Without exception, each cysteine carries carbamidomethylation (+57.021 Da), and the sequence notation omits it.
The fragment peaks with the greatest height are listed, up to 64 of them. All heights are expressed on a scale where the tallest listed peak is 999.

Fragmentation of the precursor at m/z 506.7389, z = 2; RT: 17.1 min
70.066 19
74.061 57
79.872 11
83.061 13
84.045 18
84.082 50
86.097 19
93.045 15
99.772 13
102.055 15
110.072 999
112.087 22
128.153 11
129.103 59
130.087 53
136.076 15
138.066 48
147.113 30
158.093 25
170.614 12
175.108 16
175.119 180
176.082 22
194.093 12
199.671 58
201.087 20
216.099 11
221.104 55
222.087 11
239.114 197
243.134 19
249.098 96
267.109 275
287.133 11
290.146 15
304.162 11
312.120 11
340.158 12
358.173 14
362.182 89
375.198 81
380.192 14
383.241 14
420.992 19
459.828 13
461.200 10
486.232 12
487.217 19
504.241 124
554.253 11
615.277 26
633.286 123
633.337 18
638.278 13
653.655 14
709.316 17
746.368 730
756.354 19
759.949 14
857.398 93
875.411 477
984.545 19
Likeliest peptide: HELEEAER
How sure: 0.99
Mods: none; Elemental formula: C41H65N13O17; Precursor error: +1.1 ppm; Cleavages seen: 7 of 7; Measured neutral mass: 1011.463 Da; Order taken from the database: none
Fragment matches:
110.072: Imm-H
746.368: y6
875.411: y7
267.109: b2
239.114: a2
175.119: y1
504.241: y4
633.286: y5
249.098: b2-H2O
857.398: y7-H2O
362.182: b3-H2O
375.198: y3
615.277: y5-H2O
158.093: y1-NH3
112.087: Imm-R-NH3
201.087: int(EA)
487.217: y4-NH3
86.097: Imm-L/I
243.134: int(EL)
84.045: Imm-E-H2O
709.316: b6
102.055: Imm-E
358.173: y3-NH3
380.192: b3
638.278: b5
486.232: y4-H2O
287.133: y2-NH3
304.162: y2

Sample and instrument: The sample is from Schistosoma mansoni. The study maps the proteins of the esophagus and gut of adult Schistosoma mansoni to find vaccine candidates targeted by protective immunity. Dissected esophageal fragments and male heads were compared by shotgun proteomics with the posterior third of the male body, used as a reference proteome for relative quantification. Experimental condition: material: esophageal fragment; time: adult, 45 days after mouse infection. The sample was digested using trypsin.